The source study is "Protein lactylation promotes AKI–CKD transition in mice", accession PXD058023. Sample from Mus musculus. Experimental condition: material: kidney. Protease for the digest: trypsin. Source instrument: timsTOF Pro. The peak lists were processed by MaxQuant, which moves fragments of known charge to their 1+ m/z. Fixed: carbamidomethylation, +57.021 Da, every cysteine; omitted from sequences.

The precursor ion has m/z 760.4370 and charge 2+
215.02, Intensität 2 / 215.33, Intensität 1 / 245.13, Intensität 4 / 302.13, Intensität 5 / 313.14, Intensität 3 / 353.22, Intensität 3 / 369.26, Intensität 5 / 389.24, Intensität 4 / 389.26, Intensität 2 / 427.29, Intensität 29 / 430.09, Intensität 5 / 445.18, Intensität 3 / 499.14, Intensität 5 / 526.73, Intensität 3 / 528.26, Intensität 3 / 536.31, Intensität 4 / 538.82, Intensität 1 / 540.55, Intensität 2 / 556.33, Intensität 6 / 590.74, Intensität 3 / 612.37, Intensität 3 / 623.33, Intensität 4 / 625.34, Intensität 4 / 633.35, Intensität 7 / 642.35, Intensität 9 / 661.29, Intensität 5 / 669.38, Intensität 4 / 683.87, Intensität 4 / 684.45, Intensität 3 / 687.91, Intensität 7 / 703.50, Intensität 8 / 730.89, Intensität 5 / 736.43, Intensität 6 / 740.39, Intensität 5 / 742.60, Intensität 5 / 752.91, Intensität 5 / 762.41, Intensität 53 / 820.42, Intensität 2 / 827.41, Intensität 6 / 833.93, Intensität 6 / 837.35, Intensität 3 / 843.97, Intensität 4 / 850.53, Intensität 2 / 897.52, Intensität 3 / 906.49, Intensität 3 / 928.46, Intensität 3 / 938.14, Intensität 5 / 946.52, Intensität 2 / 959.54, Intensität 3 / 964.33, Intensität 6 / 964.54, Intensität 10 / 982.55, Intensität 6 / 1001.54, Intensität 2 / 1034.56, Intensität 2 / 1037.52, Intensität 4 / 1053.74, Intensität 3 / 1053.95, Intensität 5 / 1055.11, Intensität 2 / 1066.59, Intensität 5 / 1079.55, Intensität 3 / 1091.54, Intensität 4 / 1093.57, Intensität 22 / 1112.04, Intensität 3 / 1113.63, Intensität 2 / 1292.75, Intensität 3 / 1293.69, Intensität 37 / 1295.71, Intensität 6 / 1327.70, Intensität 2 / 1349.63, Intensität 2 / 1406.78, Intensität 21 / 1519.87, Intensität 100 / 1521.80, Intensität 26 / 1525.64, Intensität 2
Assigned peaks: 389.24 -> y_3 +LEK, 536.31 -> y_4 +F, 623.33 -> y_5 +S, 736.43 -> y_6 +L, 964.54 -> y_8 +DI, 1093.57 -> y_9 +E, 1293.69 -> y_10 +K[Lactyl], 1406.78 -> y_11 +L, 427.29 -> b_3 +ILK[Lactyl], 556.33 -> b_4 +E, 897.52 -> b_7 +DIL, 946.52 -> y_8-H2O, 1113.63 -> b_9-H2O, 1519.87 -> precursor
Possible peptides:
#1 ILK[Lactyl]EDILSFLEK (likely, 75%)
Neutral mass: 1518.859 Da